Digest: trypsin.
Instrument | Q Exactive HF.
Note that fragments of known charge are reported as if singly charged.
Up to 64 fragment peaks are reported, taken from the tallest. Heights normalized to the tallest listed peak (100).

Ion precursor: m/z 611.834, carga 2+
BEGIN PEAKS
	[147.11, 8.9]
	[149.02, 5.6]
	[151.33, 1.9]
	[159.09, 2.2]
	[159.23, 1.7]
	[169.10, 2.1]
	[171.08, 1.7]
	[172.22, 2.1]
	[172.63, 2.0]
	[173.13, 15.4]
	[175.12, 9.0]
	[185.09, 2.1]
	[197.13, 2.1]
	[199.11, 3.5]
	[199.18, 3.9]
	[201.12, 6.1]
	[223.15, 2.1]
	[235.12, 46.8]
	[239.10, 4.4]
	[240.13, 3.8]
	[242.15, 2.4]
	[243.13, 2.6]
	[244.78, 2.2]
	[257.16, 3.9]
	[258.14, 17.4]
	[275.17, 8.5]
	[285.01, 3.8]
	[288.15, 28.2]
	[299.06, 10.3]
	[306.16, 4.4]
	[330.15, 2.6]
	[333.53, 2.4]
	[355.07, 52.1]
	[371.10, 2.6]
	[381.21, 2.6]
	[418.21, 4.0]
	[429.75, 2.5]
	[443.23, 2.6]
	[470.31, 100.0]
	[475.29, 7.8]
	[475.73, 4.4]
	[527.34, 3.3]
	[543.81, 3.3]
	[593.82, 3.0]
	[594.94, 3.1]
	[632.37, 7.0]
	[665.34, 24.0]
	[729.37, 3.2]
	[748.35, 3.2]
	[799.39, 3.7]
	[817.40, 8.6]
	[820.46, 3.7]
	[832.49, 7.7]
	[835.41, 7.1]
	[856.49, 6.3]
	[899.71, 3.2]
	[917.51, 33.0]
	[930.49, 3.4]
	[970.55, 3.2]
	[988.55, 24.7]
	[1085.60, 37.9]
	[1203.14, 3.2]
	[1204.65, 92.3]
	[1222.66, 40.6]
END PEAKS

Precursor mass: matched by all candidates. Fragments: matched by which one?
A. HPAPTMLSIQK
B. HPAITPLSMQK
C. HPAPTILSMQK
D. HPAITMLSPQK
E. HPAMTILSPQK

Which one? A, HPAPTMLSIQK. Ion matches (b and y): 11 for A, 7 for B, 8 for C, 7 for D and 7 for E.

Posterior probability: 99%
Fragment assignments:
m/z 147.11: y1
m/z 235.12: b2
m/z 257.16: y2-H2O
m/z 258.14: y2-NH3
m/z 275.17: y2
m/z 288.15: b3-H2O
m/z 306.16: b3
m/z 330.15: int. PTM
m/z 418.21: b8 2+
m/z 443.23: int. PTML
m/z 475.29: y4
m/z 817.40: b8-H2O
m/z 820.46: y7
m/z 835.41: b8
m/z 917.51: y8
m/z 930.49: b9-H2O
m/z 970.55: y9-H2O
m/z 988.55: y9
m/z 1085.60: y10
m/z 1222.66: precursor